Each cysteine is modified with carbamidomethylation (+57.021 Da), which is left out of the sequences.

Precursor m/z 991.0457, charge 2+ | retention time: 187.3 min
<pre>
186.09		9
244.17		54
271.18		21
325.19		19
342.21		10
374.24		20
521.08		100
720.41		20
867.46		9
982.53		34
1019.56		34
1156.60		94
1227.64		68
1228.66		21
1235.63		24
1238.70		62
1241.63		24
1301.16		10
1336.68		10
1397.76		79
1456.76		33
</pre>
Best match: LGTALQGLAHAEVAFQGGLK
Est. probability: 85%
Mods: none
Elemental formula: C89H145N25O26
Bond coverage: 6 of 19
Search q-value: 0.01
Ions assigned:
1156.60  y11
1397.76  y14
1227.64  y12
244.17  a3
982.53  p-NH3 2+
1019.56  y10
720.41  y7
374.24  y4
325.19  b4-H2O
186.09  internal QG

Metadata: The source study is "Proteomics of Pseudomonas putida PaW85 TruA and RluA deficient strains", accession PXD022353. Organism of origin: Pseudomonas putida KT2440. The proteins had been digested by trypsin. MS used: LTQ Orbitrap XL.